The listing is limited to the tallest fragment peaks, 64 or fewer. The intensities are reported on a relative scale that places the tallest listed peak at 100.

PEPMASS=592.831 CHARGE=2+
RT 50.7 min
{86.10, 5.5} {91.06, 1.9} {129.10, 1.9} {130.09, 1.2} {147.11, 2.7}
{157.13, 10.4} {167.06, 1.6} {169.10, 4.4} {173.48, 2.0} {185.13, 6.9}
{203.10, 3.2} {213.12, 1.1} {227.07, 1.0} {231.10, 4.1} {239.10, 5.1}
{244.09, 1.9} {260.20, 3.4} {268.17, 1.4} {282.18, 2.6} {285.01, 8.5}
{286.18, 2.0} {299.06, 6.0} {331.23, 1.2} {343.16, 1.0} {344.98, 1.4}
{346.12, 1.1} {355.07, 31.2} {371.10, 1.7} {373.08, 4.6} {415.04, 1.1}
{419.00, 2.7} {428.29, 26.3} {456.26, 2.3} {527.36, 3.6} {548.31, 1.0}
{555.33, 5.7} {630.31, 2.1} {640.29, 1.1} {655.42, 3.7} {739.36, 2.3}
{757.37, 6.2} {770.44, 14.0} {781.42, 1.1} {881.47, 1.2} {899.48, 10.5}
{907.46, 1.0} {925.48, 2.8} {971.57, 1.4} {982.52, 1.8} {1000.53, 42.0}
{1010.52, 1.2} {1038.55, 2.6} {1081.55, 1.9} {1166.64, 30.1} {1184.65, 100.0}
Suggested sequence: ALTEDQVPALK
Probability: 0.99
Could also be: none
Chemical formula: C52H89N13O18 | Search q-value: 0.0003 | Protein: Microtubule-associated protein 4 (MAP4, P27816) | Protein positions: 543-553 | Observed mass: 1183.647 Da | Order not shown by the fragments: A1-L2
Assigned peaks: 86.10 immonium L/I, 129.10 y1-H2O, 130.09 y1-NH3, 147.11 y1, 157.13 a2, 185.13 b2, 260.20 y2, 268.17 b3-H2O, 282.18 internal PAL, 286.18 b3, 331.23 y3, 343.16 internal DQV, 346.12 internal TED, 428.29 y4, 527.36 y5, 548.31 y10-H2O++, 640.29 b6-H2O, 655.42 y6, 739.36 b7-H2O, 757.37 b7, 770.44 y7, 881.47 y8-H2O, 899.48 y8, 907.46 b9-H2O, 982.52 y9-H2O, 1000.53 y9, 1038.55 b10, 1184.65 p

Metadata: The sample derives from Homo sapiens. Sample details: run type: fraction series; strain: SK-N-MC expressing HLA-A*02:01; material: cells; health: Ewing sarcoma; treatment: untreated; extract: HLA class I peptides (bb7.2 immunoprecipitation); fraction: 6. The analysis was done without digesting the sample with a protease. Which instrument? Orbitrap Fusion.